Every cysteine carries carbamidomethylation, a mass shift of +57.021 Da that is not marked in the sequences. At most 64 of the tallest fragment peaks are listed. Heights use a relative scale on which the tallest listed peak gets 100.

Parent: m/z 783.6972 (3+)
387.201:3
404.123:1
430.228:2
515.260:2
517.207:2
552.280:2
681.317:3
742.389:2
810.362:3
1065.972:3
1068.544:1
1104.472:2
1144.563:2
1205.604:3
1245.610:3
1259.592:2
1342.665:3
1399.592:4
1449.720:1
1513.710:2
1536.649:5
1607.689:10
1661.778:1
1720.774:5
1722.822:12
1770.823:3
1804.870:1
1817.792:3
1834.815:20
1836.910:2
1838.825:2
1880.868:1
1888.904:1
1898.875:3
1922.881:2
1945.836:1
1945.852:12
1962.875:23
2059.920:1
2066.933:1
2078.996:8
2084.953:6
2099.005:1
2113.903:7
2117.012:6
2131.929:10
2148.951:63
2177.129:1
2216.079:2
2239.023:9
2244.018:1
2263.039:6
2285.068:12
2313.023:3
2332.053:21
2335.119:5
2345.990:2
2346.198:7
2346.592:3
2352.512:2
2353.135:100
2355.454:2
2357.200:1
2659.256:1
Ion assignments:
| m/z | ion |
|---|---|
| 552.280 | y5 |
| 681.317 | y6 +E |
| 810.362 | y7 +E |
| 1104.472 | y9 +FM[+15.9949] |
| 1399.592 | y12 +HGT |
| 1536.649 | y13 +H |
| 1607.689 | y14 +A |
| 1720.774 | y15 +I |
| 1834.815 | y16 +N |
| 1962.875 | y17 +Q |
| 2148.951 | y18 +W |
| 387.201 | b3 +SLW |
| 515.260 | b4 +Q |
| 742.389 | b6 +NI |
| 1144.563 | b10 |
| 1245.610 | b11 +T |
| 1770.823 | y16-64 |
| 1817.792 | y16-17 |
| 1898.875 | y17-64 |
| 1945.852 | y17-17 |
| 2084.953 | y18-64 |
| 2131.929 | y18-17 |
| 1065.972 | y18-18^2 |
| 2244.018 | y19-18 |
| 1880.868 | b16-64 |
Peptide call: SLWQNIAHHGTFM[+15.9949]EEFNSGK (secure, 99%)
PTMs: oxidation on M13
Intensity explained: 44%
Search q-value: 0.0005
Observed mass: 2348.070 Da

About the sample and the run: The biological source of the sample is Mus musculus. Experimental condition: treatment: proximity-dependent biotinylation of Lima1 interactors; extract: anti-biotin antibody enrichment of biotinylated peptides. Proteins were subjected to digestion with trypsin. Acquisition instrument: timsTOF Pro. Multiply charged fragments may be listed at their singly charged m/z, since the data were charge-deconvoluted.